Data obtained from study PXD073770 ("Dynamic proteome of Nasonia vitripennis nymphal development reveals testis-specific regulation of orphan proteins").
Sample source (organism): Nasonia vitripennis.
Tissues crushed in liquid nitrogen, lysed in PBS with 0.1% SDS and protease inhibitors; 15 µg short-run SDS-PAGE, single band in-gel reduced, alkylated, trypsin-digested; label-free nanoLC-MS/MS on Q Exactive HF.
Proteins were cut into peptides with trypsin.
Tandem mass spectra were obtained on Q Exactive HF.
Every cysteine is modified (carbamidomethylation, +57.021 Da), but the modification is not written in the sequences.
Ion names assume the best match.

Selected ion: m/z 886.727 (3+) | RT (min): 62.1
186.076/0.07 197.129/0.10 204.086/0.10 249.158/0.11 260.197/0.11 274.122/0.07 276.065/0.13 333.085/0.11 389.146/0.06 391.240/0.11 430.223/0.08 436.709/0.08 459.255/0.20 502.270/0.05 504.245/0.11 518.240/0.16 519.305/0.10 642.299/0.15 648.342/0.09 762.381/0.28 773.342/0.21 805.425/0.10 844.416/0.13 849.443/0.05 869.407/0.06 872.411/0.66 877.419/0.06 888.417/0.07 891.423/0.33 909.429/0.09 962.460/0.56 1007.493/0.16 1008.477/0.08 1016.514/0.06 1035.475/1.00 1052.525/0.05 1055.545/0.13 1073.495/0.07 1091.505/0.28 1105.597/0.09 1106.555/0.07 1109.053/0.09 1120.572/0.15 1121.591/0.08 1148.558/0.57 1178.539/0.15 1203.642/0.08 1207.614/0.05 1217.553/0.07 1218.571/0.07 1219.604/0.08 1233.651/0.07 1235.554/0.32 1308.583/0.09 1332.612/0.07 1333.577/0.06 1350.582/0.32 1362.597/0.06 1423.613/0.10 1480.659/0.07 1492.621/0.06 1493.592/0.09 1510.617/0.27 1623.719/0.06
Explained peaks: y2 +LK 260.197; y3 +M 391.240; y5 +EQ 648.342; y6 +N 762.381; y7 +E 891.423; y8 +A 962.460; y9 +E 1091.505; y10 +S 1178.539; y11 +G 1235.554; y12 +D 1350.582; y13 +C 1510.617; b2 +LC 274.122; b3 +R 430.223; b5 +PD 642.299; b6 +M 773.342; b7 +V 872.411; b7²⁺ 436.709; b8 +Y 1035.475; b8²⁺ 518.240; b9 +I 1148.558; b10 +C 1308.583; b11 +D 1423.613; y4-NH3 502.270; y9-H2O 1073.495; y11-H2O 1217.553; y13-NH3 1493.592; a7 844.416; internal CD 276.065; internal CDG 333.085; internal ICD 389.146
Matches:
1. LCRPDMVYICDGSEAENEQMLK (prob. 0.99)
Formula: C109H176N30O39S4
Theoretical neutral mass: 2657.1594 Da
Intensity explained: 70%
Bond coverage: 17 of 21
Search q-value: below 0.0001
Protein match: Phosphoenolpyruvate carboxykinase [GTP] (100115526, A0A7M7G288)
Measured neutral mass: 2657.159 Da